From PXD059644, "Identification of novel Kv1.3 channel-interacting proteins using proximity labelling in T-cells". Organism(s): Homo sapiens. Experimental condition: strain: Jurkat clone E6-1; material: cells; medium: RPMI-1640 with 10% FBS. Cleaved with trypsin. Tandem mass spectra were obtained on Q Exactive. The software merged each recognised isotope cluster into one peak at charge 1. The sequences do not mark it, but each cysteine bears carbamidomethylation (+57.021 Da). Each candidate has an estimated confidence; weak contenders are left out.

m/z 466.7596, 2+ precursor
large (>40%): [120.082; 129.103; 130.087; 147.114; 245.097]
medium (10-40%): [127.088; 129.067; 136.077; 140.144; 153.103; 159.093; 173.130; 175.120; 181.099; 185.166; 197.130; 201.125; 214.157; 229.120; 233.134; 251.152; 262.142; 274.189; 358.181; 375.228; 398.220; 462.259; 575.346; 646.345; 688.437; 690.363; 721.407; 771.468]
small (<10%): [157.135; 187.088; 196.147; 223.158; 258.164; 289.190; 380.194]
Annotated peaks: 147.114 y1 +K, 262.142 y2 +D, 375.228 y3 +L, 462.259 y4 +S, 575.346 y5 +I, 688.437 y6 +L, 245.097 b2 +PM(ox), 358.181 b3 +L, 129.103 y1-18, 130.087 y1-17, 771.468 y7-64, 181.099 b2-64
Top candidate: PM(ox)LISLDK [high] / P(ox)MLISLDK [very low]
Mods: oxidation on M2; Calculated mass: 931.5049 Da; Mass error: -0.2 ppm; Share of listed intensity explained: 47%; Backbone bonds with an ion: 6 of 7; Protein match: Cation-independent mannose-6-phosphate receptor (IGF2R, P11717); Location: 1624-1631; Organism: Homo sapiens; Stretches of unproven order: P1-M2